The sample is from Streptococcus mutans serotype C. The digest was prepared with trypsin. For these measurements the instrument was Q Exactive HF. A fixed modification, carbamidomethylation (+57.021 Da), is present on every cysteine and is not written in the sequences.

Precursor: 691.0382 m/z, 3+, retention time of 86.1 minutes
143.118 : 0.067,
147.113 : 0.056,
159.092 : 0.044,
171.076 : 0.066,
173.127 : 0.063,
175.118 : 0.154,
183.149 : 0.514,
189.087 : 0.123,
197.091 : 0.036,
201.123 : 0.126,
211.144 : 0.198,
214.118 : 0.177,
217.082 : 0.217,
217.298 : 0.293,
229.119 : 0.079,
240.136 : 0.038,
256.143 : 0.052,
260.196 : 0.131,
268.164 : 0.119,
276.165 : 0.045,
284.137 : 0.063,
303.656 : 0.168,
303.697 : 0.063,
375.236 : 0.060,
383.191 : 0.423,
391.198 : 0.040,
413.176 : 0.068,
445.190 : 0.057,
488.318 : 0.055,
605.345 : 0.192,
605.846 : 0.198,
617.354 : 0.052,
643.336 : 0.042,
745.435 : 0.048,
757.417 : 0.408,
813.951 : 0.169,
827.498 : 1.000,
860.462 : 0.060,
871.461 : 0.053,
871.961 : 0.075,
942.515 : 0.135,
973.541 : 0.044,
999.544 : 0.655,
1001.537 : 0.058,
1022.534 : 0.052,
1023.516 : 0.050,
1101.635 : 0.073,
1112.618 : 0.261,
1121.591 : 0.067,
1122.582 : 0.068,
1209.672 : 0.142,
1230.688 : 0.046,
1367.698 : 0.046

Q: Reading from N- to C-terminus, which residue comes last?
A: K (lysine).

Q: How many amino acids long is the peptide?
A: A total of 17 residues.

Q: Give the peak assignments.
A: 147.113: y1+ +K, 260.196: y2+ +L, 617.354: y5+ +VEE, 745.435: y6+ +K, 860.462: y7+ +D, 973.541: y8+ +L, 1101.635: y9+ +K, 1230.688: y10+ +E, 757.417: y12++ +PW, 813.951: y13++ +L, 871.461: y14++ +D, 217.082: b2+ +TD, 445.190: b4+ +ID, 189.087: a2+, 413.176: int PWE, 159.092: imm W, 871.961: y14++ isotope

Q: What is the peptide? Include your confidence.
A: TDIDLPWEKLDKVEELK, 99%
Likely co-fragmented peptide: VAPLGDPIEISLR [z=2] - 175.118: y1+, 268.164: b3+, 375.236: y3+, 488.318: y4+, 827.498: y7+, 942.515: y8+, 999.544: y9+, 1112.618: y10+, 1209.672: y11+